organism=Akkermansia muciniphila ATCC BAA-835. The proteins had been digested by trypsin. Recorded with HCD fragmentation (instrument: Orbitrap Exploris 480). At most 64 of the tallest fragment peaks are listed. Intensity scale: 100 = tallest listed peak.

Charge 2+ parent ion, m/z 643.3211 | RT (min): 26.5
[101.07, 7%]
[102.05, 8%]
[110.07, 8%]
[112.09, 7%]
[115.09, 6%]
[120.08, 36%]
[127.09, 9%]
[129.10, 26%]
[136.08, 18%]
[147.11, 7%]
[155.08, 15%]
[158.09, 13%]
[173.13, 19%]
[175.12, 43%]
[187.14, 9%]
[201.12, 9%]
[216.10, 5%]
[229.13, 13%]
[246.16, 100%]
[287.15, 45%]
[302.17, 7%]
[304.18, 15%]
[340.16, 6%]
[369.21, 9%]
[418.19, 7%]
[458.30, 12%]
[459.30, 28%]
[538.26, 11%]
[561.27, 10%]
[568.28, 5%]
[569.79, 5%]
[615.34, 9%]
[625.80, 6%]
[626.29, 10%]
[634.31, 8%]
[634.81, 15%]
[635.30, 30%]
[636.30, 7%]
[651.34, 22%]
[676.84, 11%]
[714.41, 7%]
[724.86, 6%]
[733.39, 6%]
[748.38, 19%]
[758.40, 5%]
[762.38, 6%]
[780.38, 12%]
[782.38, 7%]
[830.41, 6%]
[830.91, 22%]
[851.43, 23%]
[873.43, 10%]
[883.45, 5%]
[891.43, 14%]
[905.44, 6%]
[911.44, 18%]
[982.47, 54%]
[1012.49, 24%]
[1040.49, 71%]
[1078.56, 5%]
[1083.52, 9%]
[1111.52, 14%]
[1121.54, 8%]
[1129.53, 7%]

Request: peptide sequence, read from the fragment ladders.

Converting the precursor at m/z 643.3211 (2+) to neutral mass gives 1284.628 Da.

y ladder from the C-terminus, baseline water + proton = 19.018:
y1 175.12: +156.10 = R
y2 246.16: +71.04 = A
y4 538.26: +292.10 = a gap (could be E + Y, in either order)
y5 651.34: +113.08 = L/I
y6 780.38: +129.04 = E
y7 851.43: +71.05 = A
y8 982.47: +131.04 = M
Remainder from the last y ion to MH+: 303.16 = a gap (could be F + R, in either order)

Beginning at a proton (1.007), read the b ions from the N-terminus:
b2 304.18: +303.17 = a gap (could be F + R, in either order)
b ion 635.30: +331.12 = residues not identified by this step
b ion 748.38: +113.08 = L/I
b ion 911.44: +163.06 = Y
b ion 1040.49: +129.05 = E
b ion 1111.52: +71.03 = A
Step from the last b ion to MH+ less water: 156.10 = R

Combined: (303.17 Da)MAELYEAR. These steps give only the mass of each gap. I and L are not distinguished.

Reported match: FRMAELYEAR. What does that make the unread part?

FR accounts for the 303.17 gap (calc. 303.170).
The whole peptide comes to 1284.628 Da, against 1284.628 measured.

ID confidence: 99%
Identified fragments: {"175.12": "y1", "246.16": "y2", "538.26": "y4", "651.34": "y5", "780.38": "y6", "851.43": "y7", "982.47": "y8", "569.79": "y9²⁺", "304.18": "b2", "635.30": "b5", "748.38": "b6", "911.44": "b7", "1040.49": "b8", "1111.52": "b9", "158.09": "y1-NH3", "229.13": "y2-NH3", "762.38": "y6-H2O", "1121.54": "y9-NH3", "561.27": "y9-NH3²⁺", "287.15": "b2-NH3", "418.19": "b3-NH3", "883.45": "a7", "1012.49": "a8", "634.81": "precursor-NH3²⁺", "102.05": "imm. E", "112.09": "imm. R-NH3", "120.08": "imm. F", "136.08": "imm. Y"}